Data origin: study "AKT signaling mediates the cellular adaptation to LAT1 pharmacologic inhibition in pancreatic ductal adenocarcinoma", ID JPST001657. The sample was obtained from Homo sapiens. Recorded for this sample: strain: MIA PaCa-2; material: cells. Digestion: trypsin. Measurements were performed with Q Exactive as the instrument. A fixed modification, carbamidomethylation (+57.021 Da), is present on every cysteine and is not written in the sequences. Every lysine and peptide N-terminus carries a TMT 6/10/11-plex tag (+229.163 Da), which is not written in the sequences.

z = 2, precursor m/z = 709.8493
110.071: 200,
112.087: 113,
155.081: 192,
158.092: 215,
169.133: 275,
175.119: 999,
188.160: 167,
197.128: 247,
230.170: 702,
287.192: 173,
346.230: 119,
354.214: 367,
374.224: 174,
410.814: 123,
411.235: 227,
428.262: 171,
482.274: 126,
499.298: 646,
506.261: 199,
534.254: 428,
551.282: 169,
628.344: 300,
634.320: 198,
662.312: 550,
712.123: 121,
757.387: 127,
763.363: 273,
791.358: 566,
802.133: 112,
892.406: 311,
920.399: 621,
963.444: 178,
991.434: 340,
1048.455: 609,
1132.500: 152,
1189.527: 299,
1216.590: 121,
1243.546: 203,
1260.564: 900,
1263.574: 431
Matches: {"GSCQEEAGPVR": "99%"}
Modified residues: only the fixed ones
Formula: C54[13C]4H96N17[15N]O21S
Precursor mass error: +1.3 ppm
Share of listed intensity explained: 77%
Backbone bonds with an ion: 9 of 10
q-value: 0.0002
Order taken from the database: P9-V10
Assigned peaks:
110.071: 200 <none>,
112.087: 113 <imm(R-NH3)>,
155.081: 192 <int. GP>,
158.092: 215 <y1-NH3+>,
169.133: 275 <int. PV-CO>,
175.119: 999 <y1+>,
188.160: 167 <none>,
197.128: 247 <int. PV>,
230.170: 702 <intact tag>,
287.192: 173 <b1+>,
346.230: 119 <a2+>,
354.214: 367 <y3-NH3+>,
374.224: 174 <b2+>,
410.814: 123 <none>,
411.235: 227 <y4-NH3+>,
428.262: 171 <y4+>,
482.274: 126 <y5-NH3+>,
499.298: 646 <y5+>,
506.261: 199 <a3+>,
534.254: 428 <b3+>,
551.282: 169 <none>,
628.344: 300 <y6+>,
634.320: 198 <a4+>,
662.312: 550 <b4+>,
712.123: 121 <none>,
757.387: 127 <y7+>,
763.363: 273 <a5+>,
791.358: 566 <b5+>,
802.133: 112 <none>,
892.406: 311 <a6+>,
920.399: 621 <b6+>,
963.444: 178 <a7+>,
991.434: 340 <b7+>,
1048.455: 609 <b8+>,
1132.500: 152 <y10+>,
1189.527: 299 <none>,
1216.590: 121 <none>,
1243.546: 203 <none>,
1260.564: 900 <none>,
1263.574: 431 <none>